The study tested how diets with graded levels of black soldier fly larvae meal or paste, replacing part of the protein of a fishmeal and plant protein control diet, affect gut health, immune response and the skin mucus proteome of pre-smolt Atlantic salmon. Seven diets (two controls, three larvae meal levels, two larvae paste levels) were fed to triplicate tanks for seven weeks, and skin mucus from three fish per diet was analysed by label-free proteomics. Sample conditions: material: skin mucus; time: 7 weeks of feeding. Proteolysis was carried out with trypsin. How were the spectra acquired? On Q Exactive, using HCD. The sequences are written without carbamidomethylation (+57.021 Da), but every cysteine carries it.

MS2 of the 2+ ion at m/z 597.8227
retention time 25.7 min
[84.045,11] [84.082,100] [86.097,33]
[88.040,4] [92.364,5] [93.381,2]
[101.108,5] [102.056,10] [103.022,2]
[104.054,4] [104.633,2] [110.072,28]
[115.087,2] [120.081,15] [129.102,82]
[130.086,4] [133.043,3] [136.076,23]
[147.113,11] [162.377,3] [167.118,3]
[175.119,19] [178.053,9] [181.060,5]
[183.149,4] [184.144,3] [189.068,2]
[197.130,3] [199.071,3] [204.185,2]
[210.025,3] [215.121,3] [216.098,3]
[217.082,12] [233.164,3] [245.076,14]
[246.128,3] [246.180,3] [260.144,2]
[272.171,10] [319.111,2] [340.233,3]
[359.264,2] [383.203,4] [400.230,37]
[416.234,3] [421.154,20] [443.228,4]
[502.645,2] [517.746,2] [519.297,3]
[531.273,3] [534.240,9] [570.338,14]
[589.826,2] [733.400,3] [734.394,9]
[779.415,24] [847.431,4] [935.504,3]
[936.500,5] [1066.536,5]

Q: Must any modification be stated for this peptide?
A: No reportable modification.

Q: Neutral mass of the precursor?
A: 1193.631 Da, obtained as 2 × (m/z − 1.00728).

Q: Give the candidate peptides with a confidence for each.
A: KMGVPYCIVK (high)

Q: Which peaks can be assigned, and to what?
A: 84.08 imm K-NH3 | 129.10 y1-H2O | 86.10 imm L/I | 779.42 y6 | 136.08 imm Y | 421.15 PYC internal | 147.11 y1 | 534.24 PYCI internal | 101.11 a1 | 1066.54 y9 | 130.09 y1-NH3 | 104.05 imm M | 935.50 y8 | 133.04 imm C(cam) | 519.30 y4 | 416.23 b4 | 246.18 y2 | 359.26 y3 | 260.14 b2

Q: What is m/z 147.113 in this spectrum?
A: The identity of the m/z 147.113 peak is y1: the last residue (K), charge 1+.

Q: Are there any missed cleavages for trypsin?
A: After K1; 1 in total.